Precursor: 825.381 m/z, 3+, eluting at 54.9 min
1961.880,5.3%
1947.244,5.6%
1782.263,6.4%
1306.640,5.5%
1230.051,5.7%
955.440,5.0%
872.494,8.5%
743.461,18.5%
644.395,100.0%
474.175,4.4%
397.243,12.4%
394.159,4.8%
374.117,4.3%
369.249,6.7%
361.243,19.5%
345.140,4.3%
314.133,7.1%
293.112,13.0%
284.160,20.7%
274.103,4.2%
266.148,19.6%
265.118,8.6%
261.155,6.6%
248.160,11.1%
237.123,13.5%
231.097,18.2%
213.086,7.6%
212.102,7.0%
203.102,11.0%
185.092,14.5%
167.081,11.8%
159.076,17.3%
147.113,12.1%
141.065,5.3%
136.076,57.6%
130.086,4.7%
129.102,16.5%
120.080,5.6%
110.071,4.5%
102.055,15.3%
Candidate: ASADEESSTETTETYEVPSVLTK
Posterior probability: 0.90
Calculated monoisotopic mass: 2473.1232 Da
Share of listed intensity explained: 88%
Bonds covered: 9 of 22
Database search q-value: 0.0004
Residues whose order the peaks leave open: A1-S2, A3-D4, E6-Y15, P18-V20
Matched peaks: 644.395: y6+; 136.076: imm Y; 284.160: internal VPS; 266.148: internal VPS-H2O; 361.243: y3+; 743.461: y7+; 231.097: internal TE; 159.076: b2+; 129.102: y1-H2O+; 102.055: imm E; 185.092: internal PS; 237.123: internal TY-CO; 293.112: internal YE; 397.243: internal PSVL; 147.113: y1+; 167.081: internal PS-H2O; 248.160: y2+; 203.102: internal TT; 265.118: internal TY; 872.494: y8+; 213.086: internal TE-H2O; 212.102: b3-H2O+; 141.065: b2-H2O+; 394.159: internal ETY; 130.086: y1-NH3+; 474.175: b5+; 374.117: internal DEE; 345.140: b4+; 274.103: internal SAD

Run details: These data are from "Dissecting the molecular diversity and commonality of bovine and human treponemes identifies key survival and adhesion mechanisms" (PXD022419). Conditions of this sample: material: cell pellet. Protease: trypsin. The mass spectrometer used for acquisition was Q Exactive.